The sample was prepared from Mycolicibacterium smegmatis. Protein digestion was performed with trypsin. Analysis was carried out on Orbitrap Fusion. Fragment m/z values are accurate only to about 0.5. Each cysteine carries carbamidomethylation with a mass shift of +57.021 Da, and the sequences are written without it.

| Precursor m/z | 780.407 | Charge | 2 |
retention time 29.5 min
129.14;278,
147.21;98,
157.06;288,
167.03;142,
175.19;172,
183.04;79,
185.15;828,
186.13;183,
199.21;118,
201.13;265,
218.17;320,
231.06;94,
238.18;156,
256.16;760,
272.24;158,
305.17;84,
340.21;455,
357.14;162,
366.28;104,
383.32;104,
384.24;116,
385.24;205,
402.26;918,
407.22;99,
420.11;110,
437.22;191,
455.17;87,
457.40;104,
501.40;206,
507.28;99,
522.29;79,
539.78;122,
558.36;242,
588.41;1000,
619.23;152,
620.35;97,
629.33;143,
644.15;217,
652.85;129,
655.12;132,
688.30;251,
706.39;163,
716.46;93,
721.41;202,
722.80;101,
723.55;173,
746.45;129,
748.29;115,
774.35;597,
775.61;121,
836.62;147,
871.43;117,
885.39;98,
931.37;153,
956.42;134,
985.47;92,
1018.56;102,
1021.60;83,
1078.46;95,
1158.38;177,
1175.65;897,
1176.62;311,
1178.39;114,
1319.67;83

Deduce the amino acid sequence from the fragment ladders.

For the precursor at m/z 780.407 in charge state 2+, the neutral mass is 1558.799 Da.

y series, reading in from the C-terminus, initial value water plus a proton (19.018):
y1 147.21: +128.19 = K/Q
y2 218.17: +70.96 = A
y3 305.17: +87.00 = S
y4 402.26: +97.09 = P
y5 501.40: +99.14 = V
y6 558.36: +56.96 = G
y7 721.41: +163.05 = Y
y? 1021.60: +300.19 = a gap (could be H + Y, or N + W, in either order)
y? 1078.46: +56.86 = G
y? 1175.65: +97.19 = P
Gap between the last y ion and the whole peptide (MH+): 384.16 = a gap, not read here

Reading from the N-terminal end, the b series starts at a proton (1.007):
b2 185.15: +184.14 = a gap (could be A + L/I, or P + S, in either order)
b3 256.16: +71.01 = A
b4 385.24: +129.08 = E

From these steps alone: [gap 184.14]AEPG[gap 300.19]YGVPSA(K/Q).

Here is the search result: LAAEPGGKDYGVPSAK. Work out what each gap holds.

184.14: LA, 184.121 by calculation
300.19: GKD, 300.143 by calculation
Whole peptide: calculated 1558.799 Da, measured 1558.799.

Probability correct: 0.99
Annotation: 129.14 y1-18, 147.21 y1, 157.06 a2, 185.15 b2, 201.13 y2-17, 218.17 y2, 238.18 b3-18, 256.16 b3, 305.17 y3, 357.14 a4, 384.24 y4-18, 385.24 b4, 402.26 y4, 501.40 y5, 522.29 b6-17, 539.78 y11^2, 558.36 y6, 588.41 y12^2, 652.85 y13^2, 688.30 y14^2, 706.39 b8-18, 721.41 y7, 985.47 b10-17, 1021.60 y10, 1078.46 y11, 1175.65 y12, 1176.62 y12 isotope